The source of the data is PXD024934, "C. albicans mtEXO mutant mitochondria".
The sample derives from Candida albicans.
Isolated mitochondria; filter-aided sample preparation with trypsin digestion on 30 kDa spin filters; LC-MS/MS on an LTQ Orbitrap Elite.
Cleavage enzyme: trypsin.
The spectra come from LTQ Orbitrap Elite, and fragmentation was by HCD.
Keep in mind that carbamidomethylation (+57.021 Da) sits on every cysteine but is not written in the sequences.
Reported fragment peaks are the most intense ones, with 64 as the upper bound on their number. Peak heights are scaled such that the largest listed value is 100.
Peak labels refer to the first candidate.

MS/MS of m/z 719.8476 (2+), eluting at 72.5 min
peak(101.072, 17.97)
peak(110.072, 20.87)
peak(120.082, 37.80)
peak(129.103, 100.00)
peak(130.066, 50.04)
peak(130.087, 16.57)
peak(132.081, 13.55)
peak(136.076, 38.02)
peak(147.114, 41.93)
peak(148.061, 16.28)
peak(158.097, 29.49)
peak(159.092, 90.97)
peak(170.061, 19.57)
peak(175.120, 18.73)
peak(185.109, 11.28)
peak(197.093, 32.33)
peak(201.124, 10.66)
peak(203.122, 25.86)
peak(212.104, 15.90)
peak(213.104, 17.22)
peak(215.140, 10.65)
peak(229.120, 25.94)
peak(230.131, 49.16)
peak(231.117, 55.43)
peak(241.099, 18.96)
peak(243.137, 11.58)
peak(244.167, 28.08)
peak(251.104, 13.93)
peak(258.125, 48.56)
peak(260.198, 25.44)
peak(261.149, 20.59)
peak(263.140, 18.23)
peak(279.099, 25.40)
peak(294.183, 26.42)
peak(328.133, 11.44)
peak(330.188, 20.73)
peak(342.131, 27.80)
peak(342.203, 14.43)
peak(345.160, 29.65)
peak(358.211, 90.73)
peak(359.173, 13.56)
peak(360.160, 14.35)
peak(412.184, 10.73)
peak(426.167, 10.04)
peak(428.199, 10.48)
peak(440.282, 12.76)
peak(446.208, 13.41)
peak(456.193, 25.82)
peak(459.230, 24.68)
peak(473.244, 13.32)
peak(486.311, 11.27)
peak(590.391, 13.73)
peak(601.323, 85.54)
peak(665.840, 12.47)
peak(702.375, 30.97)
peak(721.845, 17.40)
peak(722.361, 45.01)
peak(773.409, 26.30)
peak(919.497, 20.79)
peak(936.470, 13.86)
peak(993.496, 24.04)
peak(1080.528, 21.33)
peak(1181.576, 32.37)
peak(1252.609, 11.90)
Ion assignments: 147.114 is y1 +K, 260.198 is y2 +L, 601.323 is y5 +PED, 702.375 is y6 +T, 773.409 is y7 +A, 936.470 is y8 +Y, 993.496 is y9 +G, 1080.528 is y10 +S, 1181.576 is y11 +T, 1252.609 is y12 +A, 258.125 is b2 +WA, 359.173 is b3 +T, 446.208 is b4 +S, 129.103 is y1-H2O, 130.087 is y1-NH3, 428.199 is b4-H2O, 230.131 is a2, 342.131 is internal PED, 136.076 is imm Y, 159.092 is imm W
Call: WATSGYATPEDLK (prob. 99%)
Calculated monoisotopic mass: 1437.6776 Da | Taxon: Candida albicans | Measured neutral mass: 1437.681 Da | Order not fixed by the main ion series: P9-D11